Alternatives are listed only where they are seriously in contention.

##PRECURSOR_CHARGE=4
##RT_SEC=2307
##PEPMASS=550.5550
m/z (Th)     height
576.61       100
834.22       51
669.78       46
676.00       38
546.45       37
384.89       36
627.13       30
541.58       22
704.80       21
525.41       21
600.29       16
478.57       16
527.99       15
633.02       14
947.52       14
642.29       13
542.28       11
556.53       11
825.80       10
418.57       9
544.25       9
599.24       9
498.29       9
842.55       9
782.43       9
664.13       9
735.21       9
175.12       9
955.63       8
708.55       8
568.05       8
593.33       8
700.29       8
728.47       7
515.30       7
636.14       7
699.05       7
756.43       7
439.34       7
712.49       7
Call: SSETKPTSETPVLNKSKLPR
Confidence in the match: 0.99
PTMs: none | Formula: C94H163N27O33 | Theoretical neutral mass: 2198.1907 Da | Bonds covered: 11 of 19 | Protein match: Transforming acidic coiled-coil-containing protein 1 isoform X1 (TACC1, A0A6J0SHV5) | Observed mass: 2198.191 Da
Peaks accounted for: 576.61 (y10++), 834.22 (y15++), 676.00 (y18+++ or b19+++), 546.45 (parent-H2O++++), 384.89 (y10+++ or y3), 627.13 (y11++), 704.80 (y19+++), 600.29 (y5), 478.57 (y8++), 633.02 (y17+++), 947.52 (b9), 556.53 (y15+++), 418.57 (y11+++), 599.24 (y16+++), 842.55 (y7), 735.21 (y13++), 175.12 (y1 or b2), 955.63 (y8), 728.47 (y6), 515.30 (b5-H2O)

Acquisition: The origin of the sample is Pogona vitticeps. Peptides were produced with trypsin as the protease. Recorded on Orbitrap Fusion Lumos. Fragments were measured at unit resolution, so match them within 0.5 m/z.